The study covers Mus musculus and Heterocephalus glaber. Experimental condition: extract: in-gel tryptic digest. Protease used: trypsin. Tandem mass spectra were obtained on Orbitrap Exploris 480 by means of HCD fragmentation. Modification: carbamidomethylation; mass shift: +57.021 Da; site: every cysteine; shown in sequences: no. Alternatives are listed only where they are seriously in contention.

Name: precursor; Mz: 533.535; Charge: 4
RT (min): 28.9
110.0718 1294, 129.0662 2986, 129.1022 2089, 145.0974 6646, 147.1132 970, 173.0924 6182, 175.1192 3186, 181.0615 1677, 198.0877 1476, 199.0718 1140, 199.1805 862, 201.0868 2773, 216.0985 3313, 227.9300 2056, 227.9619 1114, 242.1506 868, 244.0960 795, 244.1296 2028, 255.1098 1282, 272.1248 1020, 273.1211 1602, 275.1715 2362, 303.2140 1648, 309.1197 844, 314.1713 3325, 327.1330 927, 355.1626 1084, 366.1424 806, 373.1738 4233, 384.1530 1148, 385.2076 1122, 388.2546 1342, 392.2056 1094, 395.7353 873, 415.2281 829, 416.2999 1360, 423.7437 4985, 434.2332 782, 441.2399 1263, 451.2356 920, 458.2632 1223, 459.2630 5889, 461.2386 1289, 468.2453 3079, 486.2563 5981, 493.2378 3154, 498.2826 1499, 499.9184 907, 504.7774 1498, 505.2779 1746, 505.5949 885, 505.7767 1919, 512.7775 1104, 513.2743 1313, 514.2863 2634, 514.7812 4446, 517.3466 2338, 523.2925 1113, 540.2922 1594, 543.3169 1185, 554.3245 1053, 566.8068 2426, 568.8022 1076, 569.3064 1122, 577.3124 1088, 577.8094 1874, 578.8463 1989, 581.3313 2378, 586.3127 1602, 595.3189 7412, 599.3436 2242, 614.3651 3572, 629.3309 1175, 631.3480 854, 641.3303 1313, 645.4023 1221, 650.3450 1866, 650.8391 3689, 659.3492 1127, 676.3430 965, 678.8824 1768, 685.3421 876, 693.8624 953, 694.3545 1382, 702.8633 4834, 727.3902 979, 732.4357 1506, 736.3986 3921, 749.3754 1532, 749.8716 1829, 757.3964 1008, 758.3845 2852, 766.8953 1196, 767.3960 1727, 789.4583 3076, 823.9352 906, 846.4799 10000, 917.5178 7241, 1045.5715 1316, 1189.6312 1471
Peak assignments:
y1	175.1192
y2	303.2140
y3	416.2999
y4	517.3466
y5	645.4023
y6	732.4357
y7	789.4583
y8	846.4799
y8++	423.7437
y9	917.5178
y9++	459.2630
y10	1045.5715
y10++	523.2925
y11++	566.8068
y12	1189.6312
y12++	595.3189
y13++	659.3492
y14++	702.8633
y15++	766.8953
b2	173.0924
b3	244.1296
b4	373.1738
b5	486.2563
b6	599.3436
y8-NH3++	415.2281
y10-H2O++	514.2863
y10-NH3++	514.7812
y12-H2O++	586.3127
y13-H2O++	650.3450
y13-NH3++	650.8391
y14-H2O++	693.8624
y14-NH3++	694.3545
y15-NH3++	758.3845
b4-H2O	355.1626
b5-H2O	468.2453
b6-H2O	581.3313
a2	145.0974
a5	458.2632
internal AG	129.0662
internal QS-H2O	198.0877
internal AE	201.0868
internal QS	216.0985
internal LQ	242.1506
internal SQG-H2O	255.1098
internal AAE	272.1248
internal SQG	273.1211
internal AEL	314.1713
internal AAEL	385.2076
y15++ iso1	767.3960
Sequence: TAAELLQSQGSQAGGSQTLKR
Confidence in the match: very high, 99%
PTMs: none; Molecular formula: C87H151N29O33; Explained intensity: 66%; Observed mass: 2130.111 Da; Order not fixed by the main ion series: T1-A2